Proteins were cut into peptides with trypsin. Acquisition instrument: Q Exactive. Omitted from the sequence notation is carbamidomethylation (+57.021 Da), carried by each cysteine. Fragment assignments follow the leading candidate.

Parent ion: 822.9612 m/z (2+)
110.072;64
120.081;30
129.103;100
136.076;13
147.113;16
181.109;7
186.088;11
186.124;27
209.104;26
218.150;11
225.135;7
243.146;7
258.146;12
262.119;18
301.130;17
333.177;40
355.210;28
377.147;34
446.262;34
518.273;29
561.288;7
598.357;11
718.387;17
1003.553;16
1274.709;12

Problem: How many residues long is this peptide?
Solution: Residue count: 16.

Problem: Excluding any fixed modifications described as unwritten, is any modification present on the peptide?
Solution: Nope.

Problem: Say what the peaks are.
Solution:
* 147.113 = y1
* 218.150 = y2
* 355.210 = y3
* 518.273 = y4
* 718.387 = y6
* 1003.553 = y9
* 1274.709 = y12
* 186.124 = b2
* 243.146 = b3
* 129.103 = y1-H2O
* 225.135 = b3-H2O
* 181.109 = internal-HA-CO
* 186.088 = internal-GQ
* 209.104 = internal-HA
* 301.130 = internal-YH
* 110.072 = imm(H)
* 136.076 = imm(Y)

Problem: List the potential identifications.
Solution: GKGQGTLSVVTVYHAK
Match confidence: confident, 99%